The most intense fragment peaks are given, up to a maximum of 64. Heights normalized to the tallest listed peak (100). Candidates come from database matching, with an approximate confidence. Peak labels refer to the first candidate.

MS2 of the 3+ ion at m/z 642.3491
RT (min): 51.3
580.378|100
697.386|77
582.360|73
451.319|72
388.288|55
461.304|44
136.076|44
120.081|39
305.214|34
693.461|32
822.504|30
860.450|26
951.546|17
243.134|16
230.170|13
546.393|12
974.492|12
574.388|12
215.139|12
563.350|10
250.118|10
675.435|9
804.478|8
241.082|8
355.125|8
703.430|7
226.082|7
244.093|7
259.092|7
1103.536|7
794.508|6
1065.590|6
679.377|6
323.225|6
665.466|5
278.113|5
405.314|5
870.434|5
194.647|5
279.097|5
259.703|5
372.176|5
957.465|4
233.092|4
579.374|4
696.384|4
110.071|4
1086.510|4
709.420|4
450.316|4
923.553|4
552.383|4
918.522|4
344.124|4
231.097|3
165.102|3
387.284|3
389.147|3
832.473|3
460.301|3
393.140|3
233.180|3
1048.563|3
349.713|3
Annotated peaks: 451.32 y1 +K(+304.21), 582.36 y2 +M, 697.39 y3 +D, 860.45 y4 +Y, 974.49 y5 +N, 1103.54 y6 +E, 580.38 b2 +FK(+304.21), 693.46 b3 +L, 822.50 b4 +E, 951.55 b5 +E, 1065.59 b6 +N, 679.38 y3-H2O, 957.47 y5-NH3, 1086.51 y6-NH3, 563.35 b2-NH3, 1048.56 b6-NH3, 552.38 a2, 665.47 a3, 794.51 a4, 923.55 a5, 215.14 internal LE-CO, 226.08 internal EN-H2O, 231.10 internal EE-CO, 241.08 internal EE-H2O, 243.13 internal LE, 244.09 internal EN, 250.12 internal NY-CO, 259.09 internal EE, 278.11 internal NY, 279.10 internal YD, 372.18 internal LEE, 393.14 internal NYD, 546.39 internal K(+304.21)L, 675.44 internal K(+304.21)LE, 804.48 internal K(+304.21)LEE, 120.08 F immonium, 136.08 Y immonium, 305.21 cleaved tag
Proposed sequence: FK(+304.21)LEENYDMK(+304.21)
Confidence: 99%
Competing matches: none found
Calculated monoisotopic mass: 1924.0261 Da
Precursor error: -0.3 ppm
From protein: Serpin B6 (Serpinb6a, A0ABK0LM84)
Position in protein: 340-349
Measured neutral mass: 1924.025 Da
Residues whose order the peaks leave open: F1-K2

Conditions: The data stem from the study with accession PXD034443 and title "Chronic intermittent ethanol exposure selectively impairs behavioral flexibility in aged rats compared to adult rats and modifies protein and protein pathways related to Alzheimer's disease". Organism(s): Rattus norvegicus. Digestion enzyme: trypsin. Mass spectrometer: Q Exactive HF.